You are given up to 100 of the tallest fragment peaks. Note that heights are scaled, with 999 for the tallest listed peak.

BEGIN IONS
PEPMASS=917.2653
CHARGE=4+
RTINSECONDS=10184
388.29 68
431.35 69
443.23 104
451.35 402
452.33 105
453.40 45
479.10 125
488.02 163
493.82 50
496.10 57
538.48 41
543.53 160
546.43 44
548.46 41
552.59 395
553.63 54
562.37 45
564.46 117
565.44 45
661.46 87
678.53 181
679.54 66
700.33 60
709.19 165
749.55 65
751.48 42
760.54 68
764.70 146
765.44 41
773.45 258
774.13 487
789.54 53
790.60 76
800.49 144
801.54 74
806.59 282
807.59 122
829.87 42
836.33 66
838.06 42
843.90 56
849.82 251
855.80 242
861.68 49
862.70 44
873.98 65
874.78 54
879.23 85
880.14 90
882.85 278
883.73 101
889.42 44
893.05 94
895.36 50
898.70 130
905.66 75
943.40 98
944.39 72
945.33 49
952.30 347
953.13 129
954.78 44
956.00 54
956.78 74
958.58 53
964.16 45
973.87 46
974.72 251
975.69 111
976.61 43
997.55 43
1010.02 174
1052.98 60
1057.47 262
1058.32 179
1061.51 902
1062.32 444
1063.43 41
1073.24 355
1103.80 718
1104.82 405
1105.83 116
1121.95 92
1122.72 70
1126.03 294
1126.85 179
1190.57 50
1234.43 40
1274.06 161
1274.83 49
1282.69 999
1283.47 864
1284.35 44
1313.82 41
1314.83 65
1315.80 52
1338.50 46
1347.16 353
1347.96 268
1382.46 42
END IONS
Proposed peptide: K(tmtpro)LDVTIEPSEEPLFPADELYGIVGANLK(tmtpro)
Match probability: 95%
Close rivals: none close
Precursor error: +6.0 ppm
Matched intensity: 42%
Protein: Methylcrotonoyl-CoA carboxylase beta chain, mitochondrial (MCCC2, Q9HCC0)
Protein positions: 299-326
Precursor neutral mass: 3665.032 Da
Order not fixed by the main ion series: K1-D3, P8-E10, P12-F14, P15-I22
Explained peaks: y17++ (1061.51) | b7+ (1103.80) | b7+ isotope (1104.82) | y1+ (451.35) | b7++ (552.59) | y22++ (1347.16) | b14++ (952.30) | y18++ (1126.03) | y5+ (806.59) | y14++ (882.85) | b11++ (773.45) | b6+ (974.72) | y3+ (678.53) | b10++ (709.19) | b6++ (488.02) | y5+ isotope (807.59) | y2+ (564.46) | b6+ isotope (975.69) | y1+ isotope (452.33) | b3+ (661.46) | y6+ (905.66) | b5++ (431.35) | b4+ (760.54) | y3+ isotope (679.54) | y4+ (749.55) | b5+ (861.68) | y2+ isotope (565.44)

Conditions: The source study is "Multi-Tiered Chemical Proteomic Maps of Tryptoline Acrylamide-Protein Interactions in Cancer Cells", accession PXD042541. The sample is from Homo sapiens. Sample conditions: strain: Ramos; material: cells. Digestion: trypsin. The fragmentation method was CID. Fragment tolerance: 0.5 m/z.